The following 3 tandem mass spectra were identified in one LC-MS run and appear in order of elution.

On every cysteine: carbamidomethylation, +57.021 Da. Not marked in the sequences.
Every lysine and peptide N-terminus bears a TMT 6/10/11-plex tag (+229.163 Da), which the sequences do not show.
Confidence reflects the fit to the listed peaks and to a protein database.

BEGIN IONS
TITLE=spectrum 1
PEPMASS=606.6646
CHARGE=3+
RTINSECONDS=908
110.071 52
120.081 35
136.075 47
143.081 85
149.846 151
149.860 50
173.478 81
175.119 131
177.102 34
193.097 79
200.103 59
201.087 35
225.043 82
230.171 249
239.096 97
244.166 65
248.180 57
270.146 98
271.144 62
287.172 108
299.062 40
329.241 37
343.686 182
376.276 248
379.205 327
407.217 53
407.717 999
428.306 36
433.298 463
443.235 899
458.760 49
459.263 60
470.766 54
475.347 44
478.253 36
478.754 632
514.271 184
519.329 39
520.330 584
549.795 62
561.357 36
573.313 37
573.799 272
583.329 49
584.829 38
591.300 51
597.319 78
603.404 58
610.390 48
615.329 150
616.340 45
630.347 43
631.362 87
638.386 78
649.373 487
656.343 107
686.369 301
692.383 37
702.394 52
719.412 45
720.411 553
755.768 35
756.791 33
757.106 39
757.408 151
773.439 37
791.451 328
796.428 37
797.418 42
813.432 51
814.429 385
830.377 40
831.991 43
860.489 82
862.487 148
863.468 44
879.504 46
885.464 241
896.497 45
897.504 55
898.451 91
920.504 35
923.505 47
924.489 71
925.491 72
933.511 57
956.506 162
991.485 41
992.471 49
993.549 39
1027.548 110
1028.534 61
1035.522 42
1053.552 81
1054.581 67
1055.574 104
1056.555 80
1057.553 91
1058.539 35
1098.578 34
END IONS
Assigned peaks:
- 200.103: internal-AAG
- 230.171: whole tag
- 376.276: y1
- 433.298: y2
- 520.330: y3
- 597.319: b4-H2O
- 615.329: b4
- 631.362: y4-H2O
- 649.373: y4
- 686.369: b5
- 702.394: y5-H2O
- 720.411: y5
- 757.408: b6
- 773.439: y6-H2O
- 791.451: y6
- 814.429: b7
- 862.487: y7
- 885.464: b8
- 956.506: b9
- 1027.548: b10
- 1098.578: b11
Possible peptides:
1) QDAAAAGAAAAAESGK (prob. 0.99)
Chemical formula: C70[13C]8H130N20[15N]2O27
Cleavages seen: 12 of 15
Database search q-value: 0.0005
Residues whose order the peaks leave open: Q1-A4

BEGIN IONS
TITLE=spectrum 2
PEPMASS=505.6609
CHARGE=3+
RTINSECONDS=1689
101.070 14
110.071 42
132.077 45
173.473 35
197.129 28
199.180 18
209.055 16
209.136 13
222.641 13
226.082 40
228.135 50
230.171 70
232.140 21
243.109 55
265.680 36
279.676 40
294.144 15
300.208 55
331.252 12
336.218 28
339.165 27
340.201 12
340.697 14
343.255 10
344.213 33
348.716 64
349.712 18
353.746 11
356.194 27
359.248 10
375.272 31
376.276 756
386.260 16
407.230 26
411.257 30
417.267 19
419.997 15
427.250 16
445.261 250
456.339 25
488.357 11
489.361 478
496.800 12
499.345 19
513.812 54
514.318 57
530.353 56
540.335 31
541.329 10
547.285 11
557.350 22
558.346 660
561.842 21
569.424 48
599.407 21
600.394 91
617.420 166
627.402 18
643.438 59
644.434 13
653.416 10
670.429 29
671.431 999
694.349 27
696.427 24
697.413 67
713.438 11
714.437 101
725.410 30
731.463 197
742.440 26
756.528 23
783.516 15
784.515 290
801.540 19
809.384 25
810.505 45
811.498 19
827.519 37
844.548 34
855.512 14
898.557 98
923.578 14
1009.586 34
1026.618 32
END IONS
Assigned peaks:
- 101.070: immonium Q
- 228.135: internal-LN
- 230.171: whole tag
- 243.109: internal-NQ
- 344.213: b1
- 356.194: internal-LNQ
- 359.248: y1-NH3
- 376.276: y1
- 417.267: a2
- 427.250: b2-H2O
- 445.261: b2
- 489.361: y2
- 530.353: a3
- 540.335: b3-H2O
- 558.346: b3
- 599.407: y3-H2O
- 600.394: y3-NH3
- 617.420: y3
- 643.438: a4
- 653.416: b4-H2O
- 671.431: b4
- 714.437: y4-NH3
- 731.463: y4
- 784.515: b5
- 827.519: y5-NH3
- 844.548: y5
- 898.557: b6
- 1009.586: b7-NH3
- 1026.618: b7
Possible peptides:
1) NTLLLNQLK (prob. 0.99)
Chemical formula: C63[13C]8H125N15[15N]2O18
Cleavages seen: 8 of 8
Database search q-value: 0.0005
Residues whose order the peaks leave open: none

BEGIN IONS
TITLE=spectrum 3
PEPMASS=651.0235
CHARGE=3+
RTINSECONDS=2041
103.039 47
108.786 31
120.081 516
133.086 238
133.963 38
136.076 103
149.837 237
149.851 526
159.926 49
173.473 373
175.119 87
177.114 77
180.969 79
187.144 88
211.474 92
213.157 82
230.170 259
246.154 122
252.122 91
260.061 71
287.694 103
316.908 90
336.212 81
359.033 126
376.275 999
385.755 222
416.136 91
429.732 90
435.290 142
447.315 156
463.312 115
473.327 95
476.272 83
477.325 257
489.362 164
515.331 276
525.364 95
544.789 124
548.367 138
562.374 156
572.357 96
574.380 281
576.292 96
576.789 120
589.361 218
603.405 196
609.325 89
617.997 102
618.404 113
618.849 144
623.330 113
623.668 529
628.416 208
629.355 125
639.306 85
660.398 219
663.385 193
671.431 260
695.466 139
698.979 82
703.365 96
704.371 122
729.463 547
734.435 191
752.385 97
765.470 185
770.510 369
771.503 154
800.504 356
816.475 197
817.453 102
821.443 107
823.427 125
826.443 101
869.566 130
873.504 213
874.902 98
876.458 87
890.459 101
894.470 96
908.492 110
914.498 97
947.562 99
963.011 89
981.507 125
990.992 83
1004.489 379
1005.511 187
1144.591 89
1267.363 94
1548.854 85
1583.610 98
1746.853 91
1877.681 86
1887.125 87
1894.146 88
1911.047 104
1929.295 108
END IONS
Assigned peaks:
- 120.081: immonium F
- 175.119: y1
- 230.170: whole tag
- 476.272: b2
- 515.331: y5
- 525.364: b3-CH4SO
- 589.361: b3
- 628.416: y6
- 660.398: b4
- 729.463: y7
- 800.504: y8
- 890.459: b6
- 947.562: y9
- 1004.489: b7
Possible peptides:
1) M[+15.9949]VLADDNFATIVAAVR (prob. 0.98)
Chemical formula: C83[13C]4H144N21[15N]O26S
Cleavages seen: 10 of 15
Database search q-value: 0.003
Residues whose order the peaks leave open: M1-V2, V12-V15

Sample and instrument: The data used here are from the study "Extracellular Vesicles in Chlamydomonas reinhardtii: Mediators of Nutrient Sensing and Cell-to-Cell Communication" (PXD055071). The sample analysed here came from Chlamydomonas reinhardtii. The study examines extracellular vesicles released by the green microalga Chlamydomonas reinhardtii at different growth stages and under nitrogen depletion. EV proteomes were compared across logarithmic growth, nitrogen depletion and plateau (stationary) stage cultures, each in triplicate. Recorded for this sample: material: extracellular vesicles from culture medium. Enzyme used for proteolysis: trypsin. These are HCD spectra acquired on Orbitrap Fusion.